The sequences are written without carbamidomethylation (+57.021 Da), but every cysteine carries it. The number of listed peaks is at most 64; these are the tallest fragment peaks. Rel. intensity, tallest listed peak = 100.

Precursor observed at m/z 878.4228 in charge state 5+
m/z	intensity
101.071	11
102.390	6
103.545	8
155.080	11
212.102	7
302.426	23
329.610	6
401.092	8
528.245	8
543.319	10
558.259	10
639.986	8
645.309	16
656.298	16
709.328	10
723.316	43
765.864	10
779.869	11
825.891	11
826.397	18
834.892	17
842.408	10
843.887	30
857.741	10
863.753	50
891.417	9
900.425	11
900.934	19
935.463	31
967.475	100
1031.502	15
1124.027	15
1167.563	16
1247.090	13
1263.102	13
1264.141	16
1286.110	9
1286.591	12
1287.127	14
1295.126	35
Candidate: TPFVTHPGYDTGN(deam)GIQLPGTSGQQPSVGQQM(ox)IFEEHGFRR
ID confidence: 75%
Next best: something else, probability 25%
Measured neutral mass: 4387.078 Da
Ion assignments: 101.071: immonium Q, 155.080: PG internal, 558.259: b10²⁺, 645.309: y16³⁺, 723.316: b14²⁺, 779.869: b15²⁺, 825.891: y13²⁺, 826.397: y13²⁺ 13C, 834.892: b16-H2O²⁺, 843.887: b16²⁺, 863.753: y23³⁺, 891.417: b17-H2O²⁺, 900.425: b17²⁺, 900.934: b17²⁺ 13C, 935.463: y16-CH4SO²⁺, 967.475: y16²⁺, 1031.502: y17²⁺, 1124.027: y19²⁺, 1167.563: y20²⁺, 1286.110: y23-H2O²⁺, 1286.591: y23-NH3²⁺, 1295.126: y23²⁺

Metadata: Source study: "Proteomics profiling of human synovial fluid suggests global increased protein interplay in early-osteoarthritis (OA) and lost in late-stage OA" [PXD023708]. Biological source: Homo sapiens. The sample: material: synovial fluid; clinical group: knee osteoarthritis. The enzyme used for digestion was trypsin. Which instrument and fragmentation? Q Exactive HF-X and HCD.